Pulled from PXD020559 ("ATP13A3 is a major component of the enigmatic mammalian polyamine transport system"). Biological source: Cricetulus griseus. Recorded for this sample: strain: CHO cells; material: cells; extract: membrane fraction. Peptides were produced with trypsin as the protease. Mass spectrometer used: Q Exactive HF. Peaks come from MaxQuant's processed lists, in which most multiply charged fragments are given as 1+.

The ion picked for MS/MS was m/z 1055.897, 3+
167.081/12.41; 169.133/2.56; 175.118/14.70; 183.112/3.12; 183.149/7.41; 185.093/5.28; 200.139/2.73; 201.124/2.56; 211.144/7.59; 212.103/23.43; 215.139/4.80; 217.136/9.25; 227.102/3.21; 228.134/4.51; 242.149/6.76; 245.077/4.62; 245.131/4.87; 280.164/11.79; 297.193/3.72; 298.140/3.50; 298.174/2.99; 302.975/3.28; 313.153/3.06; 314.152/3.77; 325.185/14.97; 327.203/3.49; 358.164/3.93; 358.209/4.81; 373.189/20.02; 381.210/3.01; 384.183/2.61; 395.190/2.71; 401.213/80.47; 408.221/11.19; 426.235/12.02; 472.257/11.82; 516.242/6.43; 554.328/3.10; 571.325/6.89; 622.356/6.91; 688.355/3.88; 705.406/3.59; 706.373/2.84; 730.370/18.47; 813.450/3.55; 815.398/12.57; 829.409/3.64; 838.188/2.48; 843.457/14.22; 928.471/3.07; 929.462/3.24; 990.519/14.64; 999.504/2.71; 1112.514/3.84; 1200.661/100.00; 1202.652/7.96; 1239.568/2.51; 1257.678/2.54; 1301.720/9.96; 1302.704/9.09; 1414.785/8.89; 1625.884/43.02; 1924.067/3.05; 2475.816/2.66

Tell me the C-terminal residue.
Arginine, symbol R.

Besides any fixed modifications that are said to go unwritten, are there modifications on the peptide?
The answer is no.

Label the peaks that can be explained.
175.118 → y1 +R
401.213 → y3 +PE
516.242 → y4 +D
730.370 → y6 +TI
843.457 → y7 +I
990.519 → y8 +F
1200.661 → y10 +PL
1301.720 → y11 +T
1414.785 → y12 +L
1625.884 → y14 +PN
813.450 → y14++
245.131 → b2 +MI
373.189 → b3 +Q
472.257 → b4 +V
571.325 → b5 +V
815.398 → b7 +DE
928.471 → b8 +I
384.183 → y3-NH3
1112.514 → b10-H2O
217.136 → a2
167.081 → int. PS-H2O
183.112 → int. SI-H2O
183.149 → int. IP-CO
185.093 → int. PS
200.139 → int. QV-CO
201.124 → int. SI
211.144 → int. IP
212.103 → int. PN
215.139 → int. LT
227.102 → int. PE
228.134 → int. QV
242.149 → int. IQ
245.077 → int. DE
280.164 → int. SIP-H2O
298.174 → int. SIP
325.185 → int. LPN
327.203 → int. QVV
358.209 → int. PLF
426.235 → int. PNLT
622.356 → int. PSLPNL

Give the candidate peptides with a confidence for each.
- MIQVVDEIDSIPSLPNLTPLFITIDPER: very strong